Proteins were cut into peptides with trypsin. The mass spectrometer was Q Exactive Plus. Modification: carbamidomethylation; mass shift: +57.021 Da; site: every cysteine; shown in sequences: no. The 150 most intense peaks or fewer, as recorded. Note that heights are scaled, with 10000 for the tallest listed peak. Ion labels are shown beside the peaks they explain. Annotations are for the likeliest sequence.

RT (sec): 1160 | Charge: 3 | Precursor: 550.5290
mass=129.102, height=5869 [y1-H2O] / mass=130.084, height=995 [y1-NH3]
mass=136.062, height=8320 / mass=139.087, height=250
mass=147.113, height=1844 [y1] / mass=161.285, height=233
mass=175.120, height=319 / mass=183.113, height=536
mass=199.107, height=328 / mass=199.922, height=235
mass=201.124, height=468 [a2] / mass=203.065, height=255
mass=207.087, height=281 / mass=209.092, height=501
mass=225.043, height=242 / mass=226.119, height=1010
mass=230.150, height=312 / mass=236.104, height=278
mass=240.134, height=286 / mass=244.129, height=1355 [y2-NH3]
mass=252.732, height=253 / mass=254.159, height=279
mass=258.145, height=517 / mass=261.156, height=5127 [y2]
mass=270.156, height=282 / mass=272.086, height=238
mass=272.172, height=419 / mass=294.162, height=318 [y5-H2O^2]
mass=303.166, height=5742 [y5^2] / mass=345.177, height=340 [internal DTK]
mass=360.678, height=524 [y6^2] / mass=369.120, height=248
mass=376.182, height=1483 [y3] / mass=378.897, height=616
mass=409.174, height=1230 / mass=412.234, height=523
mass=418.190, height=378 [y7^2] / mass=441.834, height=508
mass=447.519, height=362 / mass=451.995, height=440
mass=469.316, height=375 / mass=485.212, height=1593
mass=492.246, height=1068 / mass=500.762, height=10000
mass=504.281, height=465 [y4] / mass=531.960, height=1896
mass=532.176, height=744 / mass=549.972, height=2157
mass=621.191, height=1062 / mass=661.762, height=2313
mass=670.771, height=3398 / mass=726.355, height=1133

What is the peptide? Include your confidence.
LDS[Phospho]HS[Phospho]DDDTKDNK - fairly confident, 95%

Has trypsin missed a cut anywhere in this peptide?
1, after K10.

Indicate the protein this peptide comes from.
Centrosome-associated protein 350 (CEP350, Q5VT06), residues 1803 to 1815.

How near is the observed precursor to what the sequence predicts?
The calculated m/z is 550.5291, so the error is -0.2 ppm.